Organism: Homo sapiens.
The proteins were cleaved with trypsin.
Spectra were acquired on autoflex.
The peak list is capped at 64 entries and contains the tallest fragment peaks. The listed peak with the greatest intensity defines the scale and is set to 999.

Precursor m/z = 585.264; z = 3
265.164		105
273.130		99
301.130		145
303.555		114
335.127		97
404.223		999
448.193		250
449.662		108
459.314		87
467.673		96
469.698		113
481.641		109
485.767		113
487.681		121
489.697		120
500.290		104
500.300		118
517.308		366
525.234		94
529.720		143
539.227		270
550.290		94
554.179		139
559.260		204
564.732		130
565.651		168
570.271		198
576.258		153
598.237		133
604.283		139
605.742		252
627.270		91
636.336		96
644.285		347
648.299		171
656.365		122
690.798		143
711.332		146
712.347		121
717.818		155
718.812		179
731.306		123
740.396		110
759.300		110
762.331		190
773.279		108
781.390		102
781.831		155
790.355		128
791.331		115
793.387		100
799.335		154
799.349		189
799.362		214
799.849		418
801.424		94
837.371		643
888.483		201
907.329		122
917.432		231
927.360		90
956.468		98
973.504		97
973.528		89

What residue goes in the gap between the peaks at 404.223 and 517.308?
Difference 113.085, in line with leucine or isoleucine (L/I) (residue mass 113.084).

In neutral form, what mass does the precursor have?
1752.770 Da. Working: subtract the proton mass 1.00728 from the m/z, then multiply by 3.

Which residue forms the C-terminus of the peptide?
R (arginine).

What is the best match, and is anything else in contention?
GVFYHQGQC(+57.02)C(+57.02)IAASR
Probability: 0.99

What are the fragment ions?
404.223 → y4
448.193 → FYH internal
500.290 → y5-17
517.308 → y5
539.227 → b9^2+
576.258 → FYHQ internal
604.283 → b5
644.285 → y11^2+
781.831 → b14-17^2+
790.355 → b14^2+
799.349 → y13^2+
837.371 → y7
917.432 → b8

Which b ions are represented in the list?
b5, b8, b9 and b14.

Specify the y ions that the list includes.
y4, y5, y7, y11 and y13.